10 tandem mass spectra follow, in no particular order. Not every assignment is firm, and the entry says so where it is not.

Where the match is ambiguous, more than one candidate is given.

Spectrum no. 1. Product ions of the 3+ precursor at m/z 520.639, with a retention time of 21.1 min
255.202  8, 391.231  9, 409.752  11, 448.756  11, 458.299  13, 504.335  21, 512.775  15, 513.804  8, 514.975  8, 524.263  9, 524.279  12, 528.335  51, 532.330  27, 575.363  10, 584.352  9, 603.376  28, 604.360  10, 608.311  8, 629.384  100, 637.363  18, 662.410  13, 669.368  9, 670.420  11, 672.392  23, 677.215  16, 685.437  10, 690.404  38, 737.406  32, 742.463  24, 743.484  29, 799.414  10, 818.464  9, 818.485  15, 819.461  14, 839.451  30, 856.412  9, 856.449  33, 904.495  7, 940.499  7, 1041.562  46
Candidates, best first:
1. RVIYASQITAK[+57.0215]PR	possible
Assigned peaks: y5 (629.384) | y4 (528.335) | b6 (690.404) | b5 (603.376) | b4 (532.330) | y6 (742.463) | b6-H2O (672.392) | a4 (504.335) | a6 (662.410) | b7 (818.464) | parent-NH3^3 (514.975)

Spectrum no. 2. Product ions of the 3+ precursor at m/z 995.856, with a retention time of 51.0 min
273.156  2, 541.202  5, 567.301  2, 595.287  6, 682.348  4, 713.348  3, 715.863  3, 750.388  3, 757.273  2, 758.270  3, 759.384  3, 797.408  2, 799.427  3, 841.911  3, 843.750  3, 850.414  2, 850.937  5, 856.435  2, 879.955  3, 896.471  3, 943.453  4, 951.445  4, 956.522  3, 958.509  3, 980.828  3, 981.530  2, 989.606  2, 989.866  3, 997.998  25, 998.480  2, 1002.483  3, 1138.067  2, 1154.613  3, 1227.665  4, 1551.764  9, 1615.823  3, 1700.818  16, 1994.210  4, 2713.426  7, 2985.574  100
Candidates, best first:
1. SK[+57.0215]PETGEVIGVFESLQPSDTDLGAKVPK	unlikely
2. [+57.0215]-SKPETGEVIGVFESLQPSDTDLGAKVPK	unlikely
The peaks do not settle the modification site.
Assigned peaks for the first candidate: parent (2985.574) | y26 (2713.426) | y12 (1227.665) | b16^2 (879.955) | b14^2 (759.384) | b11 (1154.613) | b13^2 (715.863) | b2 (273.156)

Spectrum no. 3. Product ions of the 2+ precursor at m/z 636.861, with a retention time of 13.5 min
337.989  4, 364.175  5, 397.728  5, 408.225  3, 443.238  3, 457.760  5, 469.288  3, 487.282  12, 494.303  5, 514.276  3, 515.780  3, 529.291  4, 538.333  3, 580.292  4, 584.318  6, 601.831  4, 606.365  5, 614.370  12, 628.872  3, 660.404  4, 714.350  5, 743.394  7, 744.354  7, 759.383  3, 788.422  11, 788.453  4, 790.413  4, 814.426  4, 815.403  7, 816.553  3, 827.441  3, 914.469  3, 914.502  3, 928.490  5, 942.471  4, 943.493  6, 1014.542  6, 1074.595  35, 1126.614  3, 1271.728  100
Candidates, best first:
1. VVTK[+57.0215]EEAQAIK	likely
Assigned peaks: y9 (1074.595) | y7 (788.422) | b6 (743.394) | b7 (814.426) | b8 (942.471) | a8 (914.502) | b10 (1126.614)

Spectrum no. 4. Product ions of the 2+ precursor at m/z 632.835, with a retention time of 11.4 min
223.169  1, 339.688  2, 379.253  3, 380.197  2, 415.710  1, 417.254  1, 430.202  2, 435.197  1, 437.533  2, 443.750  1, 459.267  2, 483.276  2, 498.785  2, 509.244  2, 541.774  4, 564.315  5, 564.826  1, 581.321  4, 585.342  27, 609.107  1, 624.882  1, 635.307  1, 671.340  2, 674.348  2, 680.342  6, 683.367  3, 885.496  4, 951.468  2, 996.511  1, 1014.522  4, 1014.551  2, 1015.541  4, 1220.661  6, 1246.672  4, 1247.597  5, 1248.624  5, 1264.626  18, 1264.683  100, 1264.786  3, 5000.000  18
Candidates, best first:
1. HIEK[+57.0215]DPALER	unlikely
2. HIEKD[+57.0215]PALER	unlikely
The peaks do not settle the modification site.
Assigned peaks for the first candidate: parent (1264.683) | y5 (585.342) | b5 (680.342) | y9^2 (564.315) | y7 (885.496) | y8 (1014.522) | b3 (380.197) | b7-H2O^2 (415.710) | y8-H2O (996.511) | y3 (417.254)

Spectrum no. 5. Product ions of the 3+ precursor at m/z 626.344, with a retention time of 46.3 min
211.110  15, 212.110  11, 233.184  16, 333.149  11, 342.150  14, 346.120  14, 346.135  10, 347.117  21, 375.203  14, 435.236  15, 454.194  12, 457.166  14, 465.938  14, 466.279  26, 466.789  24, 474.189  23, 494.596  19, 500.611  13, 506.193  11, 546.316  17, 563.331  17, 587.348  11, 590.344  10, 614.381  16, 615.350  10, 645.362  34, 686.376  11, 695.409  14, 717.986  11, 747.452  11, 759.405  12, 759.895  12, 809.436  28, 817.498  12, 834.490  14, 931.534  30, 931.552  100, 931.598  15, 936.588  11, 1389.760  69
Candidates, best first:
1. LFVQTDEIPSAIKPYR	probable
Explained intensity: 29%; Bonds covered: 7 of 15
Assigned peaks: y12 (1389.760) | y8 (931.534) | y8^2 (466.279) | y4 (563.331) | y3 (435.236) | y7 (834.490) | FVQ internal (375.203) | y13^2 (759.405) | y6 (747.452) | y12-H2O^2 (686.376)

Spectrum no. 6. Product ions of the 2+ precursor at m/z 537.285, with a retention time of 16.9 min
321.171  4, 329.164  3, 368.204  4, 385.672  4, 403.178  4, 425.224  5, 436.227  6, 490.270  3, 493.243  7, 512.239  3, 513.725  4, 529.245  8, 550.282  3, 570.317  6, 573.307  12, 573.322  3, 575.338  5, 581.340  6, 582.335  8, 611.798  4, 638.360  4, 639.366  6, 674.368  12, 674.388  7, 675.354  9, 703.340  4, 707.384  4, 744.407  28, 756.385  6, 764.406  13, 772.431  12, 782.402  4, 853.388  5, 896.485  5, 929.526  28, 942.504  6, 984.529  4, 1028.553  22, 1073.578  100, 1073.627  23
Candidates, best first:
1. SGK[+57.0215]YTLGYK	possible
2. [+57.0215]-SGKYTLGYK	unlikely
The peaks do not settle the modification site.
Assigned peaks for the first candidate: parent (1073.578) | y6 (744.407) | y7 (929.526) | b7 (764.406) | y5 (581.340) | b6 (707.384)

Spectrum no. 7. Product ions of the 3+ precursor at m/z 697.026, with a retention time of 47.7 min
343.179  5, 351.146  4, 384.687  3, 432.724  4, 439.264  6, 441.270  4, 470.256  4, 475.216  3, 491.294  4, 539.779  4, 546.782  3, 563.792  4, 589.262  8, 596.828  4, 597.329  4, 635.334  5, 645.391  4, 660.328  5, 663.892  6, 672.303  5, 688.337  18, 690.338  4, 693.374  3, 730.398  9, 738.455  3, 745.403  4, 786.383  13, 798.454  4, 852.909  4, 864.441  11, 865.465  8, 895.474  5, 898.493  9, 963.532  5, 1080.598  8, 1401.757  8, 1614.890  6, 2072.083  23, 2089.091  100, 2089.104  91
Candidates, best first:
1. [+57.0215]-SSKDNVPLIDVTQHGFFK	unlikely
2. SSK[+57.0215]DNVPLIDVTQHGFFK	unlikely
The peaks do not settle the modification site.
Assigned peaks for the first candidate: parent (2089.091) | b6 (688.337) | y7 (864.441) | b5 (589.262) | y12 (1401.757) | y15^2 (865.465) | y14 (1614.890) | y5 (635.334) | y9^2 (539.779) | y7^2 (432.724) | b10^2 (563.792) | b7-NH3^2 (384.687) | b4 (475.216)

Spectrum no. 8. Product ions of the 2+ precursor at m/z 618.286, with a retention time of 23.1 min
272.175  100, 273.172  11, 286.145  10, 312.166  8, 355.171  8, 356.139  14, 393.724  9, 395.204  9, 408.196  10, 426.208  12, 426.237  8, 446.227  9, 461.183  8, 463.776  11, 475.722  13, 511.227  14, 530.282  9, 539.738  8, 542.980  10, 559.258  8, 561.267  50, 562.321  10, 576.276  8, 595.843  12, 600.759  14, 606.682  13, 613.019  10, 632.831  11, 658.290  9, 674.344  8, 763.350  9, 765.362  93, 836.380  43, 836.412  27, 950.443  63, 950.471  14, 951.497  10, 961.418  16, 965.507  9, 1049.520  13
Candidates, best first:
1. N[+0.9840]AVNAGFSSDPR	probable
Explained intensity: 56%; Bonds covered: 6 of 11
Assigned peaks: y2 (272.175) | y7 (765.362) | y9 (950.443) | y5 (561.267) | y8 (836.380) | b6-NH3 (511.227) | y9^2 (475.722) | y10 (1049.520) | b3 (286.145) | b7-NH3 (658.290)

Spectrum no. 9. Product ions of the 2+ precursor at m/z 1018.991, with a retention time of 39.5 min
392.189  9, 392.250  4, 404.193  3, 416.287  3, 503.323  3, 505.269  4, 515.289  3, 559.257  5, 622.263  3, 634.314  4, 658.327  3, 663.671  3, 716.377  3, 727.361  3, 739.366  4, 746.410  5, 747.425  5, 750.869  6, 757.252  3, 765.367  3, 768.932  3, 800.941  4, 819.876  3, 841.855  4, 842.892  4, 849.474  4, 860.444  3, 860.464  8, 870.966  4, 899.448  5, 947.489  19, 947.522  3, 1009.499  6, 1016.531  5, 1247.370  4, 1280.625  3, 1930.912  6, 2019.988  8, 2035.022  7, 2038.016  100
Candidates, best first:
1. DYLIEEEEGVNDQSVVAK	probable
Explained intensity: 13%; Bonds covered: 8 of 17
Assigned peaks: b3 (392.189) | y10 (1016.531) | y7 (746.410) | b5 (634.314) | b4 (505.269) | y5 (503.323) | y8 (860.444) | y4 (416.287)

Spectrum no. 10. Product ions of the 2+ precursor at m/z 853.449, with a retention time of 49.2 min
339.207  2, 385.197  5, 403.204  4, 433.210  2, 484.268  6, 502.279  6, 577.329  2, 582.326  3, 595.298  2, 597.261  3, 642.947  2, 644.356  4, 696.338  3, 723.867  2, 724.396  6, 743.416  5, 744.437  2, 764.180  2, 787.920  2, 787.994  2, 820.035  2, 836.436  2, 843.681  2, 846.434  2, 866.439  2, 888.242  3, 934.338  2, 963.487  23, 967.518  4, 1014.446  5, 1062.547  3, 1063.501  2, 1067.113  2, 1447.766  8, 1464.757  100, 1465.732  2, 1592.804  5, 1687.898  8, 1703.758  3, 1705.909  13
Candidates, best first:
1. LQPFGTVPAVVDGDYK	probable
Explained intensity: 66%; Bonds covered: 8 of 15; Organism: Arabidopsis thaliana
Assigned peaks: y14 (1464.757) | y9 (963.487) | parent (1705.909) | y15 (1592.804) | b7 (743.416) | b6 (644.356) | PFGT internal (403.204) | y10 (1062.547) | y5 (597.261) | y6 (696.338) | y14-H2O^2 (723.867) | y15-H2O^2 (787.920) | b3 (339.207) | y8 (866.439)

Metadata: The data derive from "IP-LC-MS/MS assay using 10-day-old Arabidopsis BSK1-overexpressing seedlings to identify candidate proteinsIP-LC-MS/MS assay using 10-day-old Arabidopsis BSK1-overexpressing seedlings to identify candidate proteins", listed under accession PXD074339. The sample comes from Arabidopsis thaliana. Seedling proteins extracted in sucrose/Tris buffer, anti-GFP magnetic bead immunoprecipitation, DTT reduction, iodoacetamide alkylation, trypsin digestion; Easy-nLC 1200 coupled to timsTOF Pro LC-MS/MS. Sample conditions: material: seedlings; time: 10 days; extract: anti-GFP immunoprecipitation. Cleaved with trypsin. The spectra come from timsTOF Pro, and fragmentation was by CID.